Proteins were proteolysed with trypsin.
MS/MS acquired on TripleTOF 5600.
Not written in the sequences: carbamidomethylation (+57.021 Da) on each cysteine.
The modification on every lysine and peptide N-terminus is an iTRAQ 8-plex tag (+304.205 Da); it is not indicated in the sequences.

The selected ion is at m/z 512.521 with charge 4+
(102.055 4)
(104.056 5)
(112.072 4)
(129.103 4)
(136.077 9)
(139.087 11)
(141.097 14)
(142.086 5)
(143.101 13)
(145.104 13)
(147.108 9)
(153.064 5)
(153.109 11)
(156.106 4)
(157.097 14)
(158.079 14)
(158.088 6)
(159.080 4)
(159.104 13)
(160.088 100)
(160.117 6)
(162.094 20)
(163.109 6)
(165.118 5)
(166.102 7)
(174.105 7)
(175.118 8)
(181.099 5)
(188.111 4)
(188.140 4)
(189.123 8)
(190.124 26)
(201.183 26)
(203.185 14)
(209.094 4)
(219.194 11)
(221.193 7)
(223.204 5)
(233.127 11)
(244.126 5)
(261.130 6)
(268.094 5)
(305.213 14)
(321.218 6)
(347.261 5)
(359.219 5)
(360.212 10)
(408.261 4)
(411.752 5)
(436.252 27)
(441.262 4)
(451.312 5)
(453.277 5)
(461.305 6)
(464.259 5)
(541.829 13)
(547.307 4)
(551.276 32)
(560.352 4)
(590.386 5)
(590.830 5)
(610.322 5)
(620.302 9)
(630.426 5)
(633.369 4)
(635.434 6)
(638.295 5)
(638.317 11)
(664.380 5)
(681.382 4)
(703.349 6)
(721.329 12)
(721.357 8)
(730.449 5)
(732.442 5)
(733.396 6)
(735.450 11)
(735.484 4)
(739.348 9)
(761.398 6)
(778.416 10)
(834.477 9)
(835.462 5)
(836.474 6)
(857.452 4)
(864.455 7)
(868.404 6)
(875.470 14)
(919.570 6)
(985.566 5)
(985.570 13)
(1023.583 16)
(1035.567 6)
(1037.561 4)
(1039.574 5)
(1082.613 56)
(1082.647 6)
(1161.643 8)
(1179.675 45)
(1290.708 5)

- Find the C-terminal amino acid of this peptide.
  R, arginine.

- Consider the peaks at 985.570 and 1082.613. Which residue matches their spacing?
  For a gap of 97.043, the match is proline (P), with residue mass 97.053.

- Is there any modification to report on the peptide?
  No reportable modification.

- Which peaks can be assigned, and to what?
  175.118: y1 | 735.484: y3 | 411.752: y4++ | 985.570: y5 | 1082.613: y6 | 1179.675: y7 | 436.252: b1 | 551.276: b2 | 638.317: b3 | 739.348: b4 | 868.404: b5 | 590.386: y2-NH3 | 1290.708: y8-H2O | 620.302: b3-H2O | 721.357: b4-H2O | 408.261: a1 | 610.322: a3 | 102.055: Imm-E | 104.056: Imm-M | 136.077: Imm-Y | 305.213: intact tag

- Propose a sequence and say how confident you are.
  MDSTEPPYSQKR [99%]

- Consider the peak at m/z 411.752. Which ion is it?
  Identity of m/z 411.752: y4++ - the last 4 residues (SQKR), charge 2+.

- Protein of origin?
  Elongation factor 1-alpha 1 (Eef1a1, P10126), residues 155 to 166.